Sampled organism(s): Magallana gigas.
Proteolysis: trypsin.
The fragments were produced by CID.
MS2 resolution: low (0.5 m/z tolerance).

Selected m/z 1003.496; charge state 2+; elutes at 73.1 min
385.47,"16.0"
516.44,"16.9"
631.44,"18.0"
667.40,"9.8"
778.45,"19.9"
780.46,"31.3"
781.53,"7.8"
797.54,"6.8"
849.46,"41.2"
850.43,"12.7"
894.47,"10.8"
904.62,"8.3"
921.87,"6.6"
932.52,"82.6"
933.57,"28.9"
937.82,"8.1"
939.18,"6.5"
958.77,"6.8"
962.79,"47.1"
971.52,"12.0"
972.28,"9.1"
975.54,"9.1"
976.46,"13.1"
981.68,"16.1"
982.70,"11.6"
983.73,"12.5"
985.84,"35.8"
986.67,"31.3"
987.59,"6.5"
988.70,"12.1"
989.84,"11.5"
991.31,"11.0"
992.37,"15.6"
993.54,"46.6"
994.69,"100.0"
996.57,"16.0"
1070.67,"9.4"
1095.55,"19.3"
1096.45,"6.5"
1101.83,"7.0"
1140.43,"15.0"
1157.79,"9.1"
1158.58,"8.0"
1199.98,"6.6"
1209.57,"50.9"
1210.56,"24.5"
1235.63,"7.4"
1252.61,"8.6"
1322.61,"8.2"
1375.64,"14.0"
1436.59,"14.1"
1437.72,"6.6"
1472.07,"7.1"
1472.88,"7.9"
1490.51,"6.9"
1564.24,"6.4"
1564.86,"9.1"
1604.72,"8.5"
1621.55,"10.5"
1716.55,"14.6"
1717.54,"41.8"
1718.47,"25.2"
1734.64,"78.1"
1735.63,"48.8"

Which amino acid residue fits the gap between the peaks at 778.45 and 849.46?
That is a gap of 71.01, so it matches alanine (A) (residue mass 71.04).

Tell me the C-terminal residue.
That is arginine (R).

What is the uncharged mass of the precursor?
2004.977 Da, from (m/z − 1.00728) × 2.

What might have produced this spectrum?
{"QLAEQNLNVFAM(+15.99)DMIPR": "high"}

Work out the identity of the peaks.
385.47 = y3, 516.44 = y4, 631.44 = y5, 667.40 = b6-NH3, 778.45 = y6, 780.46 = b7-NH3, 781.53 = b7-NH3 iso1, 797.54 = b7, 849.46 = y7, 850.43 = y7 iso1, 894.47 = b8-NH3, 993.54 = b9-NH3, 994.69 = precursor-H2O 2+, 996.57 = y8, 1095.55 = y9, 1096.45 = y9 iso1, 1157.79 = b10, 1209.57 = y10, 1210.56 = y10 iso1, 1322.61 = y11, 1375.64 = b12, 1436.59 = y12, 1437.72 = y12 iso1, 1472.88 = b13-H2O, 1564.86 = y13, 1604.72 = b14-NH3, 1734.64 = b15, 1735.63 = b15 iso1

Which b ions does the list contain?
b7, b10, b12 and b15.